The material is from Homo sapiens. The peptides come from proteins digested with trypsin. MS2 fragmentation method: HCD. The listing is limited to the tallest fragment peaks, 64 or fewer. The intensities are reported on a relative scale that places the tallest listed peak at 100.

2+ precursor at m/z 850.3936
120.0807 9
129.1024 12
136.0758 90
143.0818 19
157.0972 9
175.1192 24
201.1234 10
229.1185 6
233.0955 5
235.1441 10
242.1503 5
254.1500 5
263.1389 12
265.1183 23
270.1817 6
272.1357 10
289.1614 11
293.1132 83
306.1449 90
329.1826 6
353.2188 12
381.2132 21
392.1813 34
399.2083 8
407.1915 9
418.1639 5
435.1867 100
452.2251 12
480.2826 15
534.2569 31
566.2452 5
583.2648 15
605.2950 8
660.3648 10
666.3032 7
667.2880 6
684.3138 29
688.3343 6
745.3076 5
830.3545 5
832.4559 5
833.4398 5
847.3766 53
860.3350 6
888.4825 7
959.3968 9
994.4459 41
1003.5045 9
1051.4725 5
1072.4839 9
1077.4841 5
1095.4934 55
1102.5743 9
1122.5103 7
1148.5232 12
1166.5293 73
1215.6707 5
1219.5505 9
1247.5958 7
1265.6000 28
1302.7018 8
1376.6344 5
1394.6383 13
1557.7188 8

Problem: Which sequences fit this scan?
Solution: (carb)-VYEVATFYTMYNR (confidence 99%)

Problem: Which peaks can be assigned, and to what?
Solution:
120.0807,imm(F)
136.0758,imm(Y)
143.0818,b(1)
175.1192,y(1)
201.1234,int(EV-CO)
229.1185,int(EV)
233.0955,int(TM)
265.1183,int(YT)
272.1357,y(2)-NH3
289.1614,y(2)
293.1132,int(YE)
306.1449,b(2)
392.1813,int(YEV)
407.1915,a(3)
435.1867,b(3)
452.2251,y(3)
534.2569,b(4)
566.2452,y(4)-NH3
583.2648,y(4)
605.2950,b(5)
666.3032,y(5)-H2O
667.2880,y(5)-NH3
684.3138,y(5)
688.3343,b(6)-H2O
830.3545,y(6)-NH3
847.3766,y(6)
994.4459,y(7)
1077.4841,y(8)-H2O
1095.4934,y(8)
1148.5232,y(9)-H2O
1166.5293,y(9)
1247.5958,y(10)-H2O
1265.6000,y(10)
1376.6344,y(11)-H2O
1394.6383,y(11)
1557.7188,y(12)

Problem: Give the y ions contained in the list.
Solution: y1, y2, y3, y4, y5, y6, y7, y8, y9, y10, y11 and y12.

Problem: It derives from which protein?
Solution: NADH dehydrogenase [ubiquinone] flavoprotein 2, mitochondrial (NDUFV2, P19404), residues 112 to 124.

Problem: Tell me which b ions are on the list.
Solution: b1, b2, b3, b4 and b5.

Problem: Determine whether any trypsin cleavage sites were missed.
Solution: No, none.